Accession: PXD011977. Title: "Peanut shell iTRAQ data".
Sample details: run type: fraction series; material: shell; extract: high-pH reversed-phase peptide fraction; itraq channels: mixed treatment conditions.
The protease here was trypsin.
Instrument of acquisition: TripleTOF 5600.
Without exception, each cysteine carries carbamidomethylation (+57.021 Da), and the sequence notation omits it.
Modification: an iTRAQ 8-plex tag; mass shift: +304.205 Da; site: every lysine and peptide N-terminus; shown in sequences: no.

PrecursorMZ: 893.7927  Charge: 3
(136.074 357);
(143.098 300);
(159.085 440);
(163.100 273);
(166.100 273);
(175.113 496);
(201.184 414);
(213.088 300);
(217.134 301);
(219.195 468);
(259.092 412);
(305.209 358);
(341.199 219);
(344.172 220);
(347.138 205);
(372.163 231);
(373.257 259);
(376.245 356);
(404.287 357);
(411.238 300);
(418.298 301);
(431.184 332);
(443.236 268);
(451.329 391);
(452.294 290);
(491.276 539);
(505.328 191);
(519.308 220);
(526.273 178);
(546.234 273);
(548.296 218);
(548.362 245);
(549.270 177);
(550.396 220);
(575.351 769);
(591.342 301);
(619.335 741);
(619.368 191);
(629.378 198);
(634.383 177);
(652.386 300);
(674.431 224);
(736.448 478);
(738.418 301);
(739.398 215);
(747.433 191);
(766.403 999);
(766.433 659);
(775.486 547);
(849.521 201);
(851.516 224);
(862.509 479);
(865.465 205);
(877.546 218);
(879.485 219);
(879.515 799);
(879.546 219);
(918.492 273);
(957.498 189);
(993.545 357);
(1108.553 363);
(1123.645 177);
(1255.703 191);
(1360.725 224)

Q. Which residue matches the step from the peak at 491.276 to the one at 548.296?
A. The gap comes to 57.020. The residue that fits is glycine (G), residue mass 57.021.

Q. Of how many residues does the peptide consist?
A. The peptide is 22 residues long.

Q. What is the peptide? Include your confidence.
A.
#1 ADGAFIPFADDFDMSTVTTVVR (near certain, 99%)

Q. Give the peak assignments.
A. y3 = 373.26, y5 = 575.35, y6 = 674.43, y8 = 862.51, y9 = 993.55, y10 = 1108.55, b1 = 376.25, b2 = 491.28, b3 = 548.30, b4 = 619.34, b5 = 766.40, b6 = 879.49, a4 = 591.34

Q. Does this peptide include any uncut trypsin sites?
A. No missed cleavages.

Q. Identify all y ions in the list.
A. y3, y5, y6, y8, y9 and y10.

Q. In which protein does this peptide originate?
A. Uncharacterized protein (Ahy_B01g051674, A0A445AMH9), residues 367 to 388; the same sequence is also encoded elsewhere (other genes: 1).